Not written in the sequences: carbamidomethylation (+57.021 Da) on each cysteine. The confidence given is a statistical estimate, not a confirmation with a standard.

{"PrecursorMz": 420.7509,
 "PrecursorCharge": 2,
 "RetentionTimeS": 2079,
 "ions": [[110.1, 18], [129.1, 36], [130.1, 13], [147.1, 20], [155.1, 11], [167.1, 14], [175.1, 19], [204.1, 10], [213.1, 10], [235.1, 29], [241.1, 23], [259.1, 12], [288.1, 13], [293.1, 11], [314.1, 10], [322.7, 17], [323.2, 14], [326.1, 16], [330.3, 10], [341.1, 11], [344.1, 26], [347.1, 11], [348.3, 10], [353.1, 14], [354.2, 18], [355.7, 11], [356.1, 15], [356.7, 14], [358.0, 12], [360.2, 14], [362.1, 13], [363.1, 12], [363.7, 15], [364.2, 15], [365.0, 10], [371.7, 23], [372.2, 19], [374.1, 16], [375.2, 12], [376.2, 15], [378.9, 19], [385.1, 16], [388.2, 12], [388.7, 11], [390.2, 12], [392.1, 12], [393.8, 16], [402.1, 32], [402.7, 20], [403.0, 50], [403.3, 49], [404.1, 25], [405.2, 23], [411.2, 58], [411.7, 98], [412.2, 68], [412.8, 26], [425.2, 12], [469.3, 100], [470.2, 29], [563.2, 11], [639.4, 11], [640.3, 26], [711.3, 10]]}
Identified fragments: 129.1 -> y1-H2O; 147.1 -> y1; 241.1 -> b4-H2O; 259.1 -> b4; 354.2 -> b5-H2O or y3-H2O; 363.7 -> y7^2; 372.2 -> y3; 411.7 -> precursor-H2O^2; 469.3 -> y4; 470.2 -> y4 M+1; 639.4 -> y6
First choice: GGSGLPPKK
How sure: 99%
Modified residues: none
Precursor error: +0.9 ppm
Explained intensity: 28%
Bond coverage: 6 of 8

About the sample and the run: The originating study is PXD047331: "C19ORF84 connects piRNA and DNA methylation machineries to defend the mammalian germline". Taxonomy: Mus musculus. The study examines how the piRNA pathway directs DNA methylation of young transposons in the male mouse germline, identifying C19ORF84 as a partner of SPOCD1 that links it to the de novo methylation machinery. Immunoprecipitation-mass spectrometry of tagged germline proteins was used to define interactors; this run is an HA-tagged DNMT3L pull-down. Proteins were subjected to digestion with trypsin. The peptide ions were fragmented by HCD; the mass spectrometer was Orbitrap Fusion Lumos. Fragments were measured at unit resolution, so match them within 0.5 m/z.